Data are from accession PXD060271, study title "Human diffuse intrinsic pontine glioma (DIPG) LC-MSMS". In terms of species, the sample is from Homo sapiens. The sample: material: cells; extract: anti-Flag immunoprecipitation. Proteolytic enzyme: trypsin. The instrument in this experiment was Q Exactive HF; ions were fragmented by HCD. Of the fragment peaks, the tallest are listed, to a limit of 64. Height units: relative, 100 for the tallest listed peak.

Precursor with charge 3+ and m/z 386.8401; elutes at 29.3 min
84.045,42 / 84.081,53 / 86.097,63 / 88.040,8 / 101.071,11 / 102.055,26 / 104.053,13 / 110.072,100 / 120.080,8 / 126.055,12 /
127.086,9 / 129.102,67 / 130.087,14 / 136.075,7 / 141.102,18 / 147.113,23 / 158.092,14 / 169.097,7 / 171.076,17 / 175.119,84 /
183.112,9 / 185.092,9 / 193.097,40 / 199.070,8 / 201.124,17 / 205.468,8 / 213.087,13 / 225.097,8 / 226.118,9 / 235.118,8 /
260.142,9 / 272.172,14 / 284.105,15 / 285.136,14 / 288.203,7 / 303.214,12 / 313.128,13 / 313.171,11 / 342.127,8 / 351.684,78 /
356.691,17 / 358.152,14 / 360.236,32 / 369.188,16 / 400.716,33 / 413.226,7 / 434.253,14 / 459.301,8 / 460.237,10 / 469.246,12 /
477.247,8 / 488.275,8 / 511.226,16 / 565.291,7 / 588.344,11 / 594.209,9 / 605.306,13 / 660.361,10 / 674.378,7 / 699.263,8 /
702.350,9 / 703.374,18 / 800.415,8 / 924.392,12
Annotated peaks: 175.119 y1+ +R, 303.214 y2+ +K, 434.253 y3+ +M, 565.291 y4+ +M, 924.392 y7+ +DDE, 511.226 y8++ +P, 235.118 b2+ +HP, 594.209 b5+ +DDE, 158.092 y1-NH3+, 84.045 imm E-H2O, 84.081 imm K-NH3, 88.040 imm D, 102.055 imm E, 104.053 imm M, 110.072 imm H
Possible identities:
- HPDDEMMKR 99%
Modifications: none; Elemental formula: C46H75N15O16S2; Monoisotopic mass: 1157.4958 Da; From protein: Cartilage-associated protein (CRTAP, O75718); Species: Homo sapiens; Observed mass: 1157.498 Da; Stretches of unproven order: D3-E5